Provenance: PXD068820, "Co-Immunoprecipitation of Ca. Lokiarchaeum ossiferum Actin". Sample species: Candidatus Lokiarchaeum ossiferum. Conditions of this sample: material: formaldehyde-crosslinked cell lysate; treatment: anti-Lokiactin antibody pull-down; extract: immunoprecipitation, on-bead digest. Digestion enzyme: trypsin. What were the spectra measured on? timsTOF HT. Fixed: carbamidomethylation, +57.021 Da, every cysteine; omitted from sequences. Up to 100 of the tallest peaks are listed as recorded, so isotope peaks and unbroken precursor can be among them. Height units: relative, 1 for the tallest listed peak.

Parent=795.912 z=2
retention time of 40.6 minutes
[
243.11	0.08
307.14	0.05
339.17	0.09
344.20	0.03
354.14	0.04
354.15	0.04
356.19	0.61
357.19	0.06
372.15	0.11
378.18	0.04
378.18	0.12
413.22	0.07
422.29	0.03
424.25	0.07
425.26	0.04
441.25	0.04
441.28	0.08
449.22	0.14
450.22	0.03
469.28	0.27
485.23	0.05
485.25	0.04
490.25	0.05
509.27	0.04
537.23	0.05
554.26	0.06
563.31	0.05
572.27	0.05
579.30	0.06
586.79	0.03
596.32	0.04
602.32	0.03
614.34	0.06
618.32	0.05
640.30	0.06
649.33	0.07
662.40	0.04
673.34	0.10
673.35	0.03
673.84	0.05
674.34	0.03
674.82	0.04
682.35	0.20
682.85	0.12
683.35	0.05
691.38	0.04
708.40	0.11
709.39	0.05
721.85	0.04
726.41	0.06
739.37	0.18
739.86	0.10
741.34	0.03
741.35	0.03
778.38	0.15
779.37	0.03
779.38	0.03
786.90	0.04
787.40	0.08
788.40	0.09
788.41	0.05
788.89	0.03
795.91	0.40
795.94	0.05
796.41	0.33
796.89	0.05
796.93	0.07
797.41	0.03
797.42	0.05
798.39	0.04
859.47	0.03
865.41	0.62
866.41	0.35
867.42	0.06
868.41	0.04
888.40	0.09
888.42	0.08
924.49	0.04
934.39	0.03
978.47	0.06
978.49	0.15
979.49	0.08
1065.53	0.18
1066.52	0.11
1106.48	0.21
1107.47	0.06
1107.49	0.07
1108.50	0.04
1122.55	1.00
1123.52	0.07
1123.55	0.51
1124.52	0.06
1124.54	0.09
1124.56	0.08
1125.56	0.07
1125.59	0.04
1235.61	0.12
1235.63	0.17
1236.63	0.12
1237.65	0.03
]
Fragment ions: 1122.55 [y11], 865.41 [y8], 356.19 [b3], 1123.55 [y11 M+1], 795.91 [parent++], 866.41 [y8 M+1], 796.41 [parent++ M+1], 469.28 [b4], 682.35 [y13++], 739.37 [y14++], 1065.53 [y10], 1235.63 [y12], 778.38 [y7], 978.49 [y9], 449.22 [y4], 378.18 [y3], 1236.63 [y12 M+1], 682.85 [y13++ M+1], 1066.52 [y10 M+1], 708.40 [b7-H2O], 673.34 [y13-H2O++], 339.17 [b3-NH3], 979.49 [y9 M+1], 441.28 [a4], 1124.56 [y11 M+2], 243.11 [NQ internal], 787.40 [parent-NH3++], 649.33 [y6], 413.22 [NQIG internal], 1125.56 [y11 M+3], 726.41 [b7], 867.42 [y8 M+2], 709.39 [b7-NH3], 307.14 [y2], 683.35 [y13++ M+2], 618.32 [y12++], 673.84 [y13-H2O++ M+1], 786.90 [parent-H2O++], 924.49 [b9-H2O], 509.27 [b5-NH3], 1125.59 [b11-NH3], 779.38 [y7 M+1], 450.22 [y4 M+1], 674.34 [y13-H2O++ M+2]
Sequence: INQIGSISESIAACK 0.99
PTMs: only the fixed ones | Formula: C66H115N19O24S | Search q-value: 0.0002 | Source protein: Enolase (eno, A0ABY6HQ76) | Species: Candidatus Lokiarchaeum